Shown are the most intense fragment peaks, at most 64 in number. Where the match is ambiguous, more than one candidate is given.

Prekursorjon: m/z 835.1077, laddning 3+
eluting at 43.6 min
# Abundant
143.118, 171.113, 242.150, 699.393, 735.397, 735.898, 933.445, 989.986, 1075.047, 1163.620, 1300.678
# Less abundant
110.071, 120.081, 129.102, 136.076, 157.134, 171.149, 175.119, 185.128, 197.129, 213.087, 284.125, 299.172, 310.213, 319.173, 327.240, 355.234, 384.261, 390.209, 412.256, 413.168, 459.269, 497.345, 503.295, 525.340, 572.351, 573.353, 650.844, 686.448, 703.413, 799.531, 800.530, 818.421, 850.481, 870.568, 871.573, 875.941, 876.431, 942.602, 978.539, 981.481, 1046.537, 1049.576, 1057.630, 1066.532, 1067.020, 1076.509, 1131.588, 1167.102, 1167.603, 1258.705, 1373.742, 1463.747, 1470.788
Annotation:
* 175.119 = y(1)
* 319.173 = y(3)
* 390.209 = y(4)
* 503.295 = y(5)
* 703.413 = y(7)
* 850.481 = y(8)
* 978.539 = y(9)
* 1049.576 = y(10)
* 1163.620 = y(11)
* 1300.678 = y(12)
* 650.844 = y(12)^2
* 1463.747 = y(13)
* 818.421 = y(15)^2
* 875.941 = y(16)^2
* 933.445 = y(17)^2
* 989.986 = y(18)^2
* 1046.537 = y(19)^2
* 1075.047 = y(20)^2
* 1131.588 = y(21)^2
* 1167.102 = y(22)^2
* 171.113 = b(2)
* 242.150 = b(3)
* 355.234 = b(4)
* 412.256 = b(5)
* 525.340 = b(6)
* 981.481 = y(18)-17^2
* 1066.532 = y(20)-17^2
* 143.118 = a(2)
* 327.240 = a(4)
* 384.261 = a(5)
* 497.345 = a(6)
* 157.134 = int(IA-28)
* 185.128 = int(IA)
* 110.071 = immonium H
* 120.081 = immonium F
* 136.076 = immonium Y
* 1167.603 = y(22)^2 isotope
Proposed sequence: GIALGLLDDATYHNAQFSLLAGSR
Match probability: 99%
Alternatives: none found
Elemental formula: C111H175N31O35 | Monoisotopic mass: 2502.2867 Da | Mass error: +5.8 ppm | Share of listed intensity explained: 67% | Backbone bonds with an ion: 19 of 23 | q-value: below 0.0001 | Protein: Putative PAS/PAC sensor protein (Amuc_1516, B2ULF0) | Position in protein: 446-469 | Precursor neutral mass: 2502.301 Da | Residues whose order the peaks leave open: G1-I2, A10-T11, S18-L19, G22-S23

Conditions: The sample originates from Akkermansia muciniphila ATCC BAA-835. Recorded for this sample: strain: MucT (ATCC BAA-835); material: cells; medium: basal medium; treatment: vehicle control; time: 12 h. Proteolytic enzyme: trypsin. Acquisition: HCD on Orbitrap Exploris 480.